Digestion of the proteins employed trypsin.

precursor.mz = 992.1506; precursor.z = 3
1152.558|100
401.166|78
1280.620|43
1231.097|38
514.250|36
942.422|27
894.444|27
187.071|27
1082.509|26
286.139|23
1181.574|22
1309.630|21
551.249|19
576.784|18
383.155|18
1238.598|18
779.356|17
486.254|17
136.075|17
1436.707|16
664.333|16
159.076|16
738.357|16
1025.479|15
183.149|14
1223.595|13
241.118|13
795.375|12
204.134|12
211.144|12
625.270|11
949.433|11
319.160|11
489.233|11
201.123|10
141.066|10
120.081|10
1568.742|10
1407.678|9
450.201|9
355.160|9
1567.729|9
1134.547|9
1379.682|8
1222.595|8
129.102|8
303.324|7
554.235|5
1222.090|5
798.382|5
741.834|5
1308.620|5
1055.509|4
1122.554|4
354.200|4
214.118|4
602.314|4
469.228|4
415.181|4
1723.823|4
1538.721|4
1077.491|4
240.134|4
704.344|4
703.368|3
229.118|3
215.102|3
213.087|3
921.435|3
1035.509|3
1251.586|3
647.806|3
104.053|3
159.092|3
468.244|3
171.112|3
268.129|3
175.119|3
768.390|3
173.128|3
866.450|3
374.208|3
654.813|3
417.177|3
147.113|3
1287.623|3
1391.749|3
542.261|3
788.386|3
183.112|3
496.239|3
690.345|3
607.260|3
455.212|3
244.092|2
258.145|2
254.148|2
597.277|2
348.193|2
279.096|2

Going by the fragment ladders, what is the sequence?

For the precursor at m/z 992.1506 in charge state 3+, the neutral mass is 2973.430 Da.

The y series is read from the C-terminus and starts from water plus a proton (19.018):
y1 147.113: +128.095 = K
y2 204.134: +57.021 = G
y3 319.160: +115.026 = D
y4 450.201: +131.041 = M
y5 551.249: +101.048 = T
y6 664.333: +113.084 = L/I
y7 779.356: +115.023 = D
y8 942.422: +163.066 = Y
y9 1055.509: +113.087 = L/I
y10 1152.558: +97.049 = P
y11 1223.595: +71.037 = A
y12 1280.620: +57.025 = G
y13 1379.682: +99.062 = V
y14 1436.707: +57.025 = G
y? 1723.823: +287.116 = perhaps T + W (order unknown)
Subtracting the last y ion from MH+: 1250.61 = a gap that this step does not resolve

b series | from N-terminus | start H+ (1.007):
b? 187.071: +186.064 = perhaps W, or A + D, or E + G (order unknown)
b? 286.139: +99.068 = V
b? 401.166: +115.027 = D
b? 514.250: +113.084 = L/I
b? 1251.586: +737.336 = a gap that this step does not resolve
b? 1308.620: +57.034 = G
b? 1407.678: +99.058 = V
b? 1538.721: +131.043 = M

The steps fix [gap 186.064]VDL[gap 737.336]GVMGVGAPLYDLTMDGK, where a mass stands for residues that they leave open. L stands for leucine or isoleucine, which have the same mass.

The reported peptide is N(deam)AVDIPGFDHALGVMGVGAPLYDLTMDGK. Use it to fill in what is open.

186.064 Da is N(deam)A, whose residues add up to 186.064.
737.336 Da is PGFDHAL, whose residues add up to 737.350.
Calculated mass 2973.425 Da; observed 2973.430 Da.

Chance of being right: 0.98
Fragment matches:
- y1, 147.113
- y2, 204.134
- y3, 319.160
- y4, 450.201
- y5, 551.249
- y6, 664.333
- y7, 779.356
- y8, 942.422
- y9, 1055.509
- y10, 1152.558
- y10²⁺, 576.784
- y11, 1223.595
- y12, 1280.620
- y13, 1379.682
- y13²⁺, 690.345
- y14, 1436.707
- y17, 1723.823
- y24²⁺, 1231.097
- b2, 187.071
- b3, 286.139
- b4, 401.166
- b5, 514.250
- b12, 1251.586
- b13, 1308.620
- b13²⁺, 654.813
- b14, 1407.678
- b14²⁺, 704.344
- b15, 1538.721
- b16²⁺, 798.382
- y1-H2O, 129.102
- y10-H2O, 1134.547
- y24-H2O²⁺, 1222.090
- b3-H2O, 268.129
- b4-H2O, 383.155
- b5-H2O, 496.239
- a2, 159.076
- a3, 258.145
- a5, 486.254
- AV internal, 171.112
- IP-CO internal, 183.149
- DI-CO internal, 201.123
- IP internal, 211.144
- GVG internal, 214.118
- VD internal, 215.102
- DI internal, 229.118
- YD internal, 279.096
- PLY internal, 374.208
- PGFD internal, 417.177
- PLYD internal, 489.233
- PGFDH internal, 554.235
- PLYDL internal, 602.314
- PGFDHA internal, 625.270
- PLYDLT internal, 703.368
- Imm-M, 104.053
- Imm-F, 120.081
- Imm-Y, 136.075
- y24-H2O²⁺+i, 1222.595